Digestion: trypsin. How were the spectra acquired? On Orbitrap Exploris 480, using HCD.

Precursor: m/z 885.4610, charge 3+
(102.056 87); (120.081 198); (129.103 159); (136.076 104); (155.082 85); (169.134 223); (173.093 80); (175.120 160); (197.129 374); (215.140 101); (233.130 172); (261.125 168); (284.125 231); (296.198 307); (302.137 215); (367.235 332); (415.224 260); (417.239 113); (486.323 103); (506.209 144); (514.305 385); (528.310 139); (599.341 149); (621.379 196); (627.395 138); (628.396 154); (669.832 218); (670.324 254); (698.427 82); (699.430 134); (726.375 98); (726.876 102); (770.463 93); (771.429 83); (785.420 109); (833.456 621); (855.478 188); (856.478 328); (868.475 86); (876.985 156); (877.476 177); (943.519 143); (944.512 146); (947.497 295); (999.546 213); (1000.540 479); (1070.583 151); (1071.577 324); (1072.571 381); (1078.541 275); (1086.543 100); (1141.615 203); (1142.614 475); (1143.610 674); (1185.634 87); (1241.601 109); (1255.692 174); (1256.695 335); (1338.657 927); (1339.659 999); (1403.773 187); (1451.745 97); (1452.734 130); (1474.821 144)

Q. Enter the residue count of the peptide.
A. The peptide has 24 residues.

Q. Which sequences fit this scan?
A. ATEILAAEGFTVLPYMNPDLYVAR
Probability correct: 0.99

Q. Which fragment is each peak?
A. {"y1+ +R": 175.120, "y5+": 621.379, "y7+ +PD": 833.456, "y8+ +N": 947.497, "y9+ +M": 1078.541, "y10+ +Y": 1241.601, "y11+ +P": 1338.657, "y11++": 669.832, "y12+ +L": 1451.745, "y12++": 726.375, "b2+ +AT": 173.093, "b3+ +E": 302.137, "b4+ +I": 415.224, "b5+ +L": 528.310, "b6+ +A": 599.341, "b2-H2O+": 155.082, "b3-H2O+": 284.125, "b11-H2O+": 1086.543, "PYMN internal": 506.209, "immonium E": 102.056, "immonium F": 120.081, "immonium Y": 136.076, "y12++ isotope": 726.876, "y11+ isotope": 1339.659}